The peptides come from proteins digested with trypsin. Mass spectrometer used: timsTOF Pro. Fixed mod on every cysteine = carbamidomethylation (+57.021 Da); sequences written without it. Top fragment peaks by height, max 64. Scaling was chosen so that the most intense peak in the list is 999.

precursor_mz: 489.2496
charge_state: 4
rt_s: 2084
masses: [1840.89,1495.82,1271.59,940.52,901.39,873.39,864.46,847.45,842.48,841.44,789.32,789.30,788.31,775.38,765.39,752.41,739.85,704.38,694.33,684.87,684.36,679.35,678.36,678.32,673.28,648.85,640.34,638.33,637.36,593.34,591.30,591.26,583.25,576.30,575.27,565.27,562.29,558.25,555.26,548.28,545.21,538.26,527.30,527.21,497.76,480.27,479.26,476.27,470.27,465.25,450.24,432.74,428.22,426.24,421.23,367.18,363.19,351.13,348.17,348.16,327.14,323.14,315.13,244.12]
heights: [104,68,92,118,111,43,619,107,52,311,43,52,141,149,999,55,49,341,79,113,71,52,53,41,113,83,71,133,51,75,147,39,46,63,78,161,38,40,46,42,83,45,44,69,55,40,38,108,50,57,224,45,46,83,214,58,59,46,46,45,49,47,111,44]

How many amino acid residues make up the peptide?
The peptide has 17 residues.

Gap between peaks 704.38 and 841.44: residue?
The spacing comes out at 137.06. That corresponds to histidine (H), residue mass 137.06.

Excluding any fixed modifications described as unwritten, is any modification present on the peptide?
No modifications to list.

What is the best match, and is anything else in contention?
{"LDDDKAQDIVHIDLTDK": "secure"}

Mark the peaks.
363.19 y3 | 476.27 y4 | 591.30 y5 | 704.38 y6 | 841.44 y7 | 421.23 y7++ | 940.52 y8 | 527.30 y9++ | 648.85 y11++ | 684.36 y12++ | 1495.82 y13 | 1840.89 y16 | 901.39 b8 | 739.85 b13++ | 576.30 y10-NH3++ | 640.34 y11-NH3++ | 548.28 b10-H2O++ | 873.39 a8 | 315.13 int AQD | 428.22 int AQDI | 465.25 int DIVH | 684.87 y12++ isotope
Probable second peptide in the scan: IVSLDQFR, charge 2, m/z 489.27; its peaks: 565.27 y4 | 678.36 y5 | 765.39 y6 | 864.46 y7